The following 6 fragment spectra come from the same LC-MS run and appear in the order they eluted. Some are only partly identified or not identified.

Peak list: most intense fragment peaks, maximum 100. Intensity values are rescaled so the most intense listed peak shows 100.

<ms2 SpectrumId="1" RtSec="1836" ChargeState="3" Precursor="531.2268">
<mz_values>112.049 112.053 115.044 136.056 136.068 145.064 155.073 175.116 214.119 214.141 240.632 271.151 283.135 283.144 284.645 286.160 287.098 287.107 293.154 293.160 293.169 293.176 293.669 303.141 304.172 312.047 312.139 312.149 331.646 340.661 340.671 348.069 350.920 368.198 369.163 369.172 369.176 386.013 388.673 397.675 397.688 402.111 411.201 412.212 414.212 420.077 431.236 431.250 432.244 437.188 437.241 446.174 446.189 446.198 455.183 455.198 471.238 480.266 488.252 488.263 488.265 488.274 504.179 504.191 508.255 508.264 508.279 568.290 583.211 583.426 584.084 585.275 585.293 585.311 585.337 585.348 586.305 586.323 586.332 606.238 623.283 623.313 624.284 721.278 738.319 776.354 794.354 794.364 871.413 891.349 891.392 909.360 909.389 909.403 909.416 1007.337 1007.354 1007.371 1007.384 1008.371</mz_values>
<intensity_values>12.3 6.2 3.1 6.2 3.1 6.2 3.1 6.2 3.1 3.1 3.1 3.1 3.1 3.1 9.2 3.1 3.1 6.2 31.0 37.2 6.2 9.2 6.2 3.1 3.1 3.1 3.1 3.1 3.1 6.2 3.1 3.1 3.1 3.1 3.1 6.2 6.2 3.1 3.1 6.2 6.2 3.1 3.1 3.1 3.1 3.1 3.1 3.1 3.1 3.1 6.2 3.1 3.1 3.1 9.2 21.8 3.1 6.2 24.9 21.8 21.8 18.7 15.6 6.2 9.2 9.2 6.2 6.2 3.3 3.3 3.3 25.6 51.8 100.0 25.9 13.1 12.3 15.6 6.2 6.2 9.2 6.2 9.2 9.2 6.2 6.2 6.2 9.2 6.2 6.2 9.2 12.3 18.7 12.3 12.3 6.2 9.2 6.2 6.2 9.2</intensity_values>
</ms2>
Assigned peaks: y5^2 (312.149); y6^2 +G (340.661); y7^2 +G (369.172); b3 +GVG (214.119); y5-H2O^2 (303.141)
Top candidate: GVGASTS(ph)AGSGGLT(ph)PGR
How sure: very weak
Not ruled out: GVGAS(ph)TSAGSGGLT(ph)PGR, very weak; GVGAST(ph)SAGSGGLT(ph)PGR, very weak; GVGASTSAGS(ph)GGLT(ph)PGR, very weak
Same sequence; the site is what is uncertain.
Precursor neutral mass: 1590.659 Da

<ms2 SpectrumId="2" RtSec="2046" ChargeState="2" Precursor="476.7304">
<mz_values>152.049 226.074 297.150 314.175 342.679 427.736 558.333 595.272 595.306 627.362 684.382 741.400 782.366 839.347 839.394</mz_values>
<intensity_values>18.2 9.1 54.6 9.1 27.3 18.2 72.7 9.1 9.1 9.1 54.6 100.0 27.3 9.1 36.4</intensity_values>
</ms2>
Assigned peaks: no assignments
Top candidate: unknown
Precursor neutral mass: 951.446 Da

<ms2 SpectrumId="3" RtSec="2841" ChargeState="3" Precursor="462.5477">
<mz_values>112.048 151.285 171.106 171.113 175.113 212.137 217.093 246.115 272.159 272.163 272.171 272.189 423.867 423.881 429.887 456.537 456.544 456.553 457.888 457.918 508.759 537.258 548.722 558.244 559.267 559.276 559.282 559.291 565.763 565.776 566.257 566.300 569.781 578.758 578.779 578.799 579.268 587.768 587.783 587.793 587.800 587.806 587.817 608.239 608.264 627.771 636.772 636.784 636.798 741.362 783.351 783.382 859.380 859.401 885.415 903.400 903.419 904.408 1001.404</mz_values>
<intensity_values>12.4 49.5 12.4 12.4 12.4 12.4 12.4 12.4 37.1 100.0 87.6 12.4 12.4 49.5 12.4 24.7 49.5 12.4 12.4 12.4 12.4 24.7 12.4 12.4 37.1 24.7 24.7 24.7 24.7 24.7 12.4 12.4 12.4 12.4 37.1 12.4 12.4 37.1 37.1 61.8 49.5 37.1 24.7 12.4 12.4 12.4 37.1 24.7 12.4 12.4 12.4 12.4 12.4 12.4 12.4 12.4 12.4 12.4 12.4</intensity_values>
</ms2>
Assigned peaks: y2 +PR (272.171); y9^2 (608.264); y10^2 +G (636.772); b2 +LG (171.113); b3 +T (272.159); y6-NH3 (783.382); y9-H3PO4^2 (559.276); y10-H3PO4^2 (587.783); y10-H2O^2 (627.771); b9-H2O^2 (548.722); precursor-H3PO4^3 (429.887); precursor-H2O^3 (456.544)
Top candidate: LGTS(ph)FNEREPR
How sure: weak
Not ruled out: LGT(ph)SFNEREPR, very weak
Same sequence; the site is what is uncertain.
Precursor neutral mass: 1384.621 Da

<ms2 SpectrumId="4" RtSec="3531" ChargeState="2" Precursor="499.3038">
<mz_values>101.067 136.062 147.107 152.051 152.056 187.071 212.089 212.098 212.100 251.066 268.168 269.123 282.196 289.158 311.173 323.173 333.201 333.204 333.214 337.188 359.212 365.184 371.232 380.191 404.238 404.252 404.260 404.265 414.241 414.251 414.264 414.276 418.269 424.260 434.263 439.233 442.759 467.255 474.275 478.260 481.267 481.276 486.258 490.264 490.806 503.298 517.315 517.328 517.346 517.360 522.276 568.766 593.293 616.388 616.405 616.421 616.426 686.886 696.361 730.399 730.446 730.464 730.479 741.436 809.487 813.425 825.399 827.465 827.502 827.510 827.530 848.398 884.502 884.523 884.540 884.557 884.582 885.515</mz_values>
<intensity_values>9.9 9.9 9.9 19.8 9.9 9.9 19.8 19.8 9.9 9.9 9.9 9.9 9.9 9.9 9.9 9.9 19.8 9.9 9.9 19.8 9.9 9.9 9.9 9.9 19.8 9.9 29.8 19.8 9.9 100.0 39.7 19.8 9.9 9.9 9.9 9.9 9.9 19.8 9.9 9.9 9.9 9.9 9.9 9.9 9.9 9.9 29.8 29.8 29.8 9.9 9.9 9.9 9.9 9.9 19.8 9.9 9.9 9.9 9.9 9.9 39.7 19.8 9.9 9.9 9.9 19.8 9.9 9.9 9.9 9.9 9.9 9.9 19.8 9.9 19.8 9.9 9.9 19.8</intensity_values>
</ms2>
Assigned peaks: y3 +SVK (333.214); y4 +A (404.252); y5 +I (517.328); y6 +V (616.405); y7 +N (730.446); y8 +P (827.502); y8^2 (414.251); y9 +G (884.523); y9^2 (442.759); b3 +LGP (268.168); b5 +NV (481.276); y8-H2O (809.487); b4-NH3 (365.184); int GPN (269.123); int PNV (311.173); int VIAS (371.232)
Top candidate: LGPNVIASVK
How sure: strong
Not ruled out: none in contention
PTMs: none
Taxon: Chlamydomonas reinhardtii
Precursor neutral mass: 996.593 Da
Residues the ladder does not order: S8-K10

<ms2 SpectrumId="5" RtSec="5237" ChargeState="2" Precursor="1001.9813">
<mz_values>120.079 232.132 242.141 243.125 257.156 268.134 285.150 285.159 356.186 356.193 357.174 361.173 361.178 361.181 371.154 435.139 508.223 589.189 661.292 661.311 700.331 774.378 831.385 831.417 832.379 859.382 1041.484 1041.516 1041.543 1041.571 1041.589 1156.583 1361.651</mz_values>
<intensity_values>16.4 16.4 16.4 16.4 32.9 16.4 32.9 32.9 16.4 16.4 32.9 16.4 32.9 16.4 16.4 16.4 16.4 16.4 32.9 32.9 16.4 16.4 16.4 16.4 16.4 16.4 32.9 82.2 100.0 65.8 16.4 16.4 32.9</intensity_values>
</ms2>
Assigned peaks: no assignments
Top candidate: no peptide assigned
Precursor neutral mass: 2001.948 Da

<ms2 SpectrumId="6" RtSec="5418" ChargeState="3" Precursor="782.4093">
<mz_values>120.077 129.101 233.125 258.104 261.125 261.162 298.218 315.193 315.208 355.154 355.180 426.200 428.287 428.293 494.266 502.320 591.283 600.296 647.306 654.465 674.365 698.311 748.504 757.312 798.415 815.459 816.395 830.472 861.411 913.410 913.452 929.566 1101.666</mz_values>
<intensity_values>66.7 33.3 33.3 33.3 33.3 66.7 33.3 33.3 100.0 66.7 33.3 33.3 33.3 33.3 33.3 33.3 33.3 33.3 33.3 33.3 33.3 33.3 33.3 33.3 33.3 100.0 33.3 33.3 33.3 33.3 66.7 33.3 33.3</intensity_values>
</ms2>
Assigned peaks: y3 +PAK (315.208); y4 +L (428.287); y6 +LL (654.465); y9 +GFA (929.566); b8 (913.410); y1-H2O (129.101)
Top candidate: VTNKS(ph)GFVPYAGDGFALLLPAK
How sure: very weak
Not ruled out: VT(ph)NKSGFVPYAGDGFALLLPAK, very weak
Same sequence; the site is what is uncertain.
Precursor neutral mass: 2344.206 Da

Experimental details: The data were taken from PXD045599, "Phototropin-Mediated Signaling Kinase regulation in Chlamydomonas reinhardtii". Material from Chlamydomonas reinhardtii was analysed. The sample was digested using trypsin. MS instrument: TripleTOF 5600.